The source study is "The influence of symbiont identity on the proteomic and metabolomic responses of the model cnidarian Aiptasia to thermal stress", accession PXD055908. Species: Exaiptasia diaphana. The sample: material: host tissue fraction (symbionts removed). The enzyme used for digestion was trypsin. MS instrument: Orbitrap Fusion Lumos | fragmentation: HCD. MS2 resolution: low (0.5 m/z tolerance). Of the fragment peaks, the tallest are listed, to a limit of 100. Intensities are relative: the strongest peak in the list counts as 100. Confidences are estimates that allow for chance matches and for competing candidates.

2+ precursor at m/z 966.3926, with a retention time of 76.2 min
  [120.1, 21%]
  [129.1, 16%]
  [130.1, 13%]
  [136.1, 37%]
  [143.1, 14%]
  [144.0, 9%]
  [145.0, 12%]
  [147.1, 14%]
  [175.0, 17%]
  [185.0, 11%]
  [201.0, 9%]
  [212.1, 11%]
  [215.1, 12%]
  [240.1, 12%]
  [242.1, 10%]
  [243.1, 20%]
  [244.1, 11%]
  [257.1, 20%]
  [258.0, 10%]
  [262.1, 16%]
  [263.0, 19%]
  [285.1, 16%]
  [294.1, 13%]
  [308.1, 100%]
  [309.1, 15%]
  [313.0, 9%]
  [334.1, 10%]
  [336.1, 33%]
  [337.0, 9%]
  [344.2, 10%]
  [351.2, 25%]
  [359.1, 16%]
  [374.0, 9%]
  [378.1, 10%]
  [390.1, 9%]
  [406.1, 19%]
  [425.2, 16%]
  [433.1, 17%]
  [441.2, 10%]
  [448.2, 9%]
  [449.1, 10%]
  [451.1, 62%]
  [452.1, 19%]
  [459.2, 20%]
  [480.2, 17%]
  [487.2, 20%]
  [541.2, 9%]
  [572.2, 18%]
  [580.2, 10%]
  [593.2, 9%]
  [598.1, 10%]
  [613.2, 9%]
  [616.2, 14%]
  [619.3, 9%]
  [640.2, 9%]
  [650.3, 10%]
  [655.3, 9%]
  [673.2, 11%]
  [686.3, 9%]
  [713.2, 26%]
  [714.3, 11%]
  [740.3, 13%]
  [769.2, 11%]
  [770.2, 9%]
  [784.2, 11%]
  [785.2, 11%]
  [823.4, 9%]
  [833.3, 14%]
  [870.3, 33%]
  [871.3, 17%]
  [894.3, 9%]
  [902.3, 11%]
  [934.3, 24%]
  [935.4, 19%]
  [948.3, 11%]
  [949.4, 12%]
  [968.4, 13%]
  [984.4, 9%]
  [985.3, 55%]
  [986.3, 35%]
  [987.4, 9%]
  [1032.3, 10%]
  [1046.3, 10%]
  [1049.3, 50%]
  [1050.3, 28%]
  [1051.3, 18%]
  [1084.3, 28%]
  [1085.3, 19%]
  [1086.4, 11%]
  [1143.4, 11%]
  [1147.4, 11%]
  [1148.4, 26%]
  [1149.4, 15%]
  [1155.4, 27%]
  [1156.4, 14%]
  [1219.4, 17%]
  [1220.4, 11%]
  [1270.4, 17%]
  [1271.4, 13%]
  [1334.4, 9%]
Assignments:
* 120.1 = immonium F
* 136.1 = immonium Y
* 145.0 = a1
* 175.0 = y1
* 262.1 = y2
* 308.1 = a2
* 336.1 = b2
* 425.2 = y3
* 433.1 = b3-18
* 451.1 = b3
* 452.1 = b3 13C
* 572.2 = y4
* 580.2 = b4-18
* 598.1 = b4
* 713.2 = b5
* 714.3 = b5 13C
* 784.2 = b6
* 833.3 = y6
* 934.3 = y7
* 1032.3 = y8-17
* 1049.3 = y8
* 1050.3 = y8 13C
* 1148.4 = y9
* 1149.4 = y9 13C
* 1219.4 = y10
* 1220.4 = y10 13C
* 1334.4 = y11
Ranking:
1. (+57.02)-DYDFDAVDTNM(+15.99)FYSR 0.40
2. D(+57.02)YDFDAVDTNM(+15.99)FYSR 0.30
Positional isomers that this scan does not fully resolve.
Measured neutral mass: 1930.771 Da